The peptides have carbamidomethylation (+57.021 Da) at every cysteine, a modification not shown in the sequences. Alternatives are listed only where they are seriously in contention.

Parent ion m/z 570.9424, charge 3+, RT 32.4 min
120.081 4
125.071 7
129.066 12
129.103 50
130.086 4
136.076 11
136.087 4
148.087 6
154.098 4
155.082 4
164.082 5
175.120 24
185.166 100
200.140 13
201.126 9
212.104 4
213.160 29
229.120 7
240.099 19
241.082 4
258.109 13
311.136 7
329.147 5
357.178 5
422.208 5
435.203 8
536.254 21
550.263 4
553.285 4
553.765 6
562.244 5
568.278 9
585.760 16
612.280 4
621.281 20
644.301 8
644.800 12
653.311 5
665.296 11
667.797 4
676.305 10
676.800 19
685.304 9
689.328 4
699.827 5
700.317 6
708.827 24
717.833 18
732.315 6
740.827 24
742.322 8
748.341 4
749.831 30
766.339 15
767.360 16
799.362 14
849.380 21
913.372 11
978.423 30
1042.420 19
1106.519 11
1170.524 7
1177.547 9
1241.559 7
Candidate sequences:
* IVEQAKEM(+15.99)TETMER, near certain, 99%
PTMs: oxidation on M8; Chemical formula: C69H119N19O27S2; Share of listed intensity explained: 71%; Bond coverage: 12 of 13; Source protein: Unconventional myosin-Va (Myo5a, Q99104); Location: 1045-1058; Order not fixed by the main ion series: M12-E13
Ions assigned:
185.166 → a(2)
749.831 → y(12)++
978.423 → y(8)-CH4SO
213.160 → b(2)
740.827 → y(12)-H2O++
175.120 → y(1)
536.254 → y(4)
849.380 → y(7)-CH4SO
621.281 → y(10)++
676.800 → y(11)-NH3++
1042.420 → y(8)
240.099 → internal EQ-H2O
717.833 → y(12)-CH4SO++
585.760 → y(9)++
766.339 → y(6)
799.362 → y(13)++
200.140 → internal AK
258.109 → internal EQ
1106.519 → y(9)-CH4SO
665.296 → y(5)
913.372 → y(7)
676.305 → y(11)-H2O++
1177.547 → y(10)-CH4SO
201.126 → internal VE-CO
685.304 → y(11)++
435.203 → y(3)
311.136 → internal EQA-H2O
229.120 → internal VE
1241.559 → y(10)
1170.524 → y(9)
553.765 → y(9)-CH4SO++
653.311 → y(11)-CH4SO++
357.178 → internal VEQ
329.147 → internal EQA
612.280 → y(10)-H2O++
748.341 → y(6)-H2O

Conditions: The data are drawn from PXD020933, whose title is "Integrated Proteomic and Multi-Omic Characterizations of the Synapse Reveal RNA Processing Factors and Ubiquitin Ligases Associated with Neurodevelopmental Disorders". The study's record names Homo sapiens and Mus musculus. Conditions of this sample: material: cortex; genotype: wild type; treatment: immunoprecipitation with anti-CUL3; time: adult; extract: immunoprecipitate. The proteins were cleaved with trypsin. Instrument used: Q Exactive. Fragmentation used: HCD.